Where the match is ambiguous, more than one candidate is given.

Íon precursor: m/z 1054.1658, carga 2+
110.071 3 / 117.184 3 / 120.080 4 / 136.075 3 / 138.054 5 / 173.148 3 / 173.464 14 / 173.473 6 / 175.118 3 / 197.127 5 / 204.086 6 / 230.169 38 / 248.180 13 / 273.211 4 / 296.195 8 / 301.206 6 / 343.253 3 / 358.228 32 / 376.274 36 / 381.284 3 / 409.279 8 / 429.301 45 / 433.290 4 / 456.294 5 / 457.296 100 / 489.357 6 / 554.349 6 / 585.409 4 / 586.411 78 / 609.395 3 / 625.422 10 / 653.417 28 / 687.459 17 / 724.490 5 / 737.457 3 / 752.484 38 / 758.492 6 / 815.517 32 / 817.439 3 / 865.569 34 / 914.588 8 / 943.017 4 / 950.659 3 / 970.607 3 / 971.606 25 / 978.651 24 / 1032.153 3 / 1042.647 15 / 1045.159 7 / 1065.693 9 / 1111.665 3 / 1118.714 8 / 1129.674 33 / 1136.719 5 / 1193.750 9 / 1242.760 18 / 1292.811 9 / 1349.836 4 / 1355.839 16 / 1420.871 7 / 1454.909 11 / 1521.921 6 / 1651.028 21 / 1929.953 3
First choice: (+229.16)-AGVPVVLISAGVGATPLK(+229.16) (prob. 99%)
PTMs: a TMT 6/10/11-plex tag on the N-terminus and a TMT 6/10/11-plex tag on K18 | Formula: C92[13C]8H173N21[15N]2O25 | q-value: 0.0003 | Order not shown by the fragments: none
Ion assignments:
ion	m/z
int(VP)	197.127
tag ion	230.169
a1	273.211
int(VPV)	296.195
b1	301.206
b2	358.228
y1	376.274
int(PVVL)	409.279
a3	429.301
b3	457.296
y2	489.357
b4	554.349
y3	586.411
int(PVVLIS)	609.395
a5	625.422
b5	653.417
y4	687.459
a6	724.490
b6	752.484
y5	758.492
y6	815.517
b7	865.569
y7	914.588
a8	950.659
y8	971.606
b8	978.651
y9	1042.647
precursor-18^2+	1045.159
b9	1065.693
y10-18	1111.665
b10-18	1118.714
y10	1129.674
b10	1136.719
b11	1193.750
y11	1242.760
b12	1292.811
b13	1349.836
y12	1355.839
b14	1420.871
y13	1454.909
b15	1521.921
y15	1651.028

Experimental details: Biological source: Thermochaetoides thermophila. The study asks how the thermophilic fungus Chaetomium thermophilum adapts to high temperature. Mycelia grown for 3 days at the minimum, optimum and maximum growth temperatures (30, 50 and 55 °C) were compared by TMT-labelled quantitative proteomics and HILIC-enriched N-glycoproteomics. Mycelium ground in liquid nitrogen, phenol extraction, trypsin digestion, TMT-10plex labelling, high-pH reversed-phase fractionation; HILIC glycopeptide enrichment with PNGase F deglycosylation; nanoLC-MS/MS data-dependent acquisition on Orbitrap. Recorded for this sample: strain: CGMCC 3.17990; material: mycelium; medium: CCM medium; time: 3 days growth; temperature: 30, 50 and 55 °C mixed in one TMT set; fraction: 17. The peptides result from digestion with trypsin. Instrument: Q Exactive Plus, HCD.